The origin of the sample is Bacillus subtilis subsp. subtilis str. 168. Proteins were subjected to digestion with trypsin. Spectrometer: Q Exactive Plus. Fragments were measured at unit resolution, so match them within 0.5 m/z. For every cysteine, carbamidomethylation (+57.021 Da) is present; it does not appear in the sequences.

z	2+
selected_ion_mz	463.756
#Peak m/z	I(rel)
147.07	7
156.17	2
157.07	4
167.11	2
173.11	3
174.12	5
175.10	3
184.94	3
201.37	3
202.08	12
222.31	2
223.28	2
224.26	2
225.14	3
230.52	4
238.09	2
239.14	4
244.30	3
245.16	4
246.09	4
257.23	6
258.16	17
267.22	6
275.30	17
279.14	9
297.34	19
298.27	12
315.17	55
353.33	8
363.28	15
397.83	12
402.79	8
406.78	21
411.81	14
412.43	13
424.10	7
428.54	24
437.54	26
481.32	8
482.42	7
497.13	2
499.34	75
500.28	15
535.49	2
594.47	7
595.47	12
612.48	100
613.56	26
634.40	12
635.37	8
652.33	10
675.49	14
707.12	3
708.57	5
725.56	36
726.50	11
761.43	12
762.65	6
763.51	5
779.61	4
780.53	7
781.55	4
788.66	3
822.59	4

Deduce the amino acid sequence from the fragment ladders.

Precursor neutral mass is 925.497 Da (m/z 463.756, charge state 2+).

With water plus a proton (19.018) as the starting point, the y ladder from the C-terminus reads:
y1 147.07: +128.05 = K/Q
y2 275.30: +128.23 = K/Q
y3 412.43: +137.13 = H
y4 499.34: +86.91 = S
y5 612.48: +113.14 = L/I
y6 725.56: +113.08 = L/I
Mass difference, last y ion to MH+: 200.94 = a gap that could be N + S

The b ladder begins at 1.007 (a proton) and is read from the N-terminus:
b2 202.08: +201.07 = a gap that could be N + S
b3 315.17: +113.09 = L/I
b4 428.54: +113.37 = L/I
b6 652.33: +223.79 = a gap that could be H + S
b7 780.53: +128.20 = K/Q
Delta (MH+ - H2O - last b): 127.96 = K/Q

Result: [gap 201.07]LLSH(K/Q)(K/Q), incomplete where a mass is shown. I and L are not distinguished.

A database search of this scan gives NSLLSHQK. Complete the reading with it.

201.07 = NS (calculated 201.075)
Calculated mass 925.498 Da; observed 925.497 Da.

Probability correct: 0.99
Fragment annotation:
147.07 → y1
174.12 → a2
202.08 → b2
257.23 → y2-18
258.16 → y2-17
275.30 → y2
297.34 → b3-18
315.17 → b3
363.28 → y6^2
406.78 → y7^2
412.43 → y3
428.54 → b4
481.32 → y4-18
499.34 → y4
500.28 → y4 iso1
594.47 → y5-18
595.47 → y5-17
612.48 → y5
613.56 → y5 iso1
634.40 → b6-18
652.33 → b6
708.57 → y6-17
725.56 → y6
726.50 → y6 iso1
780.53 → b7
781.55 → b7 iso1